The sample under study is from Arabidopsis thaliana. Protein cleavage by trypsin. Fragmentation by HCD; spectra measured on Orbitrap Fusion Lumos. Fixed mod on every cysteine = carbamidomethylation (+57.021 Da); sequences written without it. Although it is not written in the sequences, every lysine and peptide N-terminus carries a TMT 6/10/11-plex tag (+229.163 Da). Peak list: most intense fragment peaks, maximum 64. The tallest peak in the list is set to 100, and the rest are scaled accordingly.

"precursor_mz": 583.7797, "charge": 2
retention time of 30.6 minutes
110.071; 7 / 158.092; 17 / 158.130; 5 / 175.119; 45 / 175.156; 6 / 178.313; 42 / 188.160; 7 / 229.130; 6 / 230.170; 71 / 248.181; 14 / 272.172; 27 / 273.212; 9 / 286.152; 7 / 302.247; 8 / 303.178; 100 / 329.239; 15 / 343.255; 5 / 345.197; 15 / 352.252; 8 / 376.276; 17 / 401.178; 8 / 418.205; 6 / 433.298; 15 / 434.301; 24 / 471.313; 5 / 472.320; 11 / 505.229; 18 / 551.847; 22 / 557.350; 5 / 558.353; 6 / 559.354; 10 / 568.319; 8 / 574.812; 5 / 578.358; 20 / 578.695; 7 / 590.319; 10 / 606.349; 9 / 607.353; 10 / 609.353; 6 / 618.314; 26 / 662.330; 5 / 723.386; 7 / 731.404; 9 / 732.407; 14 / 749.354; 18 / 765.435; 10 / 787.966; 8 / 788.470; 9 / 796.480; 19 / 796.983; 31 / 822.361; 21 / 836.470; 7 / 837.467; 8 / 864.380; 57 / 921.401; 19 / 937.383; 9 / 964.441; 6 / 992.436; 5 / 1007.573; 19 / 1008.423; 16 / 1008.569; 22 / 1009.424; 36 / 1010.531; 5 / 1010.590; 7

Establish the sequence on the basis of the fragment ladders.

Precursor m/z 583.7797, charge 2+, neutral mass 1165.545 Da.

We read the y series from the C-terminus, starting from water plus a proton (19.018):
y1 175.119: +156.101 = R
y ion 303.178: +128.059 = tentatively Q, or A + G, order unknown
y ion 418.205: +115.027 = D
y ion 662.330: +244.125 = tentatively F + P, or L/I + M, order unknown
y ion 822.361: +160.031 = C(+57.02)
From: last y ion; to: whole peptide (MH+); difference: 344.19 = D with the terminal +229.16

Start at 1.007 (a proton) and follow the b series from the N-terminus:
b1 345.197: +344.190 = D with the terminal +229.16
b2 505.229: +160.032 = C(+57.02)
b3 618.314: +113.085 = L/I
b4 749.354: +131.040 = M
b5 864.380: +115.026 = D
b6 921.401: +57.021 = G
b7 992.436: +71.035 = A
Step from the final b ion to the whole peptide (MH+ - H2O): 156.11 = R

The peptide in the match is DCLMDGAR, at 1165.542 Da by calculation. Telling L from I takes more than these masses.

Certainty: 99%
Peak identities: 175.119 is y1 +R | 303.178 is y3 +GA | 418.205 is y4 +D | 662.330 is y6 +LM | 822.361 is y7 +C | 345.197 is b1 +D | 505.229 is b2 +C | 618.314 is b3 +L | 749.354 is b4 +M | 864.380 is b5 +D | 921.401 is b6 +G | 992.436 is b7 +A | 158.092 is y1-NH3 | 229.130 is y2-NH3 | 286.152 is y3-NH3 | 401.178 is y4-NH3 | 590.319 is a3 | 964.441 is a7 | 230.170 is intact tag